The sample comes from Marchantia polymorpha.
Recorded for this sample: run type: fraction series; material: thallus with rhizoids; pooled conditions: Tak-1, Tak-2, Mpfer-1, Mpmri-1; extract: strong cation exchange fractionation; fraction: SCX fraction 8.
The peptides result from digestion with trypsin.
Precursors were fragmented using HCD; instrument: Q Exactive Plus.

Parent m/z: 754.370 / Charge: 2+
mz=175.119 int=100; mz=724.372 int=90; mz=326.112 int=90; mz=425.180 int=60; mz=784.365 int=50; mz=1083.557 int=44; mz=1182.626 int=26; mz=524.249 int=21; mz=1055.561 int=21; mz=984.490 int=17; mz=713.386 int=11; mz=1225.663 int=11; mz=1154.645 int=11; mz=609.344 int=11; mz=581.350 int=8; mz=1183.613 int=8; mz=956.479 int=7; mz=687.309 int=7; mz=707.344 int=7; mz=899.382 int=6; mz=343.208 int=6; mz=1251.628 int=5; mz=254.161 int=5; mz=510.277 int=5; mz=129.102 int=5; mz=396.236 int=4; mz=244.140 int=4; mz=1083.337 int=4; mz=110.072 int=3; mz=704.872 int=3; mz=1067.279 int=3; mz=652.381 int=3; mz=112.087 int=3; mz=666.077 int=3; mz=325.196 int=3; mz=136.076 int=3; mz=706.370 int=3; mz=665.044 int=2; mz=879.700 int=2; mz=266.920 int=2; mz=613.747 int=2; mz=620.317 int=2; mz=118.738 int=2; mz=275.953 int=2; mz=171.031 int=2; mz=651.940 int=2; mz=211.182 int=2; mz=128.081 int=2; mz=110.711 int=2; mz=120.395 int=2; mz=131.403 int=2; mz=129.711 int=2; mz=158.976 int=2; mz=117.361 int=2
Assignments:
| m/z | ion |
|---|---|
| 175.12 | y(1) |
| 326.11 | y(2) |
| 425.18 | y(3) |
| 524.25 | y(4) |
| 687.31 | y(5) |
| 784.37 | y(6) |
| 899.38 | y(7) |
| 254.16 | b(2) |
| 325.20 | b(3) |
| 396.24 | b(4) |
| 510.28 | b(5) |
| 609.34 | b(6) |
| 724.37 | b(7) |
| 984.49 | b(9) |
| 1083.56 | b(10) |
| 1182.63 | b(11) |
| 706.37 | b(7)-H2O |
| 707.34 | b(7)-NH3 |
| 581.35 | a(6) |
| 1055.56 | a(10) |
| 112.09 | imm(R-NH3) |
| 136.08 | imm(Y) |
Top hit: RPAANVDPYVVC(triox)R
ID confidence: 0.90
Competing matches: none in contention
Elemental formula: C63H102N20O21S; Matched intensity: 82%; Backbone bonds with an ion: 11 of 12; Protein: Glutamine synthetase (Mp_1g24330, A0AAF6ATS9); Measured neutral mass: 1506.725 Da